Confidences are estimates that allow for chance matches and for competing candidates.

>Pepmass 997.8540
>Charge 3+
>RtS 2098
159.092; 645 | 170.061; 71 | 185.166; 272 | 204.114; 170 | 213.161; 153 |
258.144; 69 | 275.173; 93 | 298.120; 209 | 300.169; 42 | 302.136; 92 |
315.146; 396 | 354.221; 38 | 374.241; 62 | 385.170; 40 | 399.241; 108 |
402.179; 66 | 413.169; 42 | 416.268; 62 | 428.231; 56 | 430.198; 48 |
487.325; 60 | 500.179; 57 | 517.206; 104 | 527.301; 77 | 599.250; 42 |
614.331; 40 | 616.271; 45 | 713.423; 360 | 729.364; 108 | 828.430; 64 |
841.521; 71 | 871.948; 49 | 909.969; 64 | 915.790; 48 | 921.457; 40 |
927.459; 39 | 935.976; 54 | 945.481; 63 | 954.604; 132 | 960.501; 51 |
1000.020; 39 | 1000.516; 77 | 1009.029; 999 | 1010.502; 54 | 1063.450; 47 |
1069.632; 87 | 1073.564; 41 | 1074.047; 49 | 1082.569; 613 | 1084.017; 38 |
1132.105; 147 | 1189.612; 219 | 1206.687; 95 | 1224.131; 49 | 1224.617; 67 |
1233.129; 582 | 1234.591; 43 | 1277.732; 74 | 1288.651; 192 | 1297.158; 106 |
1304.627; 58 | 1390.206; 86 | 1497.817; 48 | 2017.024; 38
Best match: VIWQSDVFPTSSFGYAHDLKPELVQK
Certainty: near certain
Modifications: none; Calculated monoisotopic mass: 2990.5178 Da; Mass error: +7.5 ppm; Share of listed intensity explained: 83%; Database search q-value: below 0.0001; Organism: Nitratidesulfovibrio vulgaris; Measured neutral mass: 2990.540 Da; Order not fixed by the main ion series: V1-I2, S11-F13, G14-Y15, P21-E22, Q25-K26
Peak labels: {"immonium W": 159.092, "a2": 185.166, "b2": 213.161, "y2-NH3": 258.144, "y2": 275.173, "internal SDV": 302.136, "internal WQ": 315.146, "y3": 374.241, "b3": 399.241, "internal WQS": 402.179, "internal IWQ": 428.231, "internal QSDV": 430.198, "y4": 487.325, "internal WQSD": 517.206, "b4": 527.301, "b5": 614.331, "y6": 713.423, "b6": 729.364, "b7": 828.430, "y7": 841.521, "y16++": 909.969, "y8": 954.604, "y17++": 960.501, "y18-H2O++": 1000.020, "y18-NH3++": 1000.516, "y18++": 1009.029, "y9": 1069.632, "y19-H2O++": 1073.564, "y19-NH3++": 1074.047, "y19++": 1082.569, "y20++": 1132.105, "y21++": 1189.612, "y10": 1206.687, "y22-H2O++": 1224.131, "y22-NH3++": 1224.617, "y22++": 1233.129, "y11": 1277.732, "y23-NH3++": 1288.651, "y23++": 1297.158, "y24++": 1390.206, "y13": 1497.817}

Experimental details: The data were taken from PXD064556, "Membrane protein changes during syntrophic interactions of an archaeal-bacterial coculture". Organisms in this study: Nitratidesulfovibrio vulgaris str. Hildenborough and Methanococcus maripaludis S2. Digestion protease: trypsin. Fragmentation was carried out by HCD, with Orbitrap Exploris 480 as the instrument.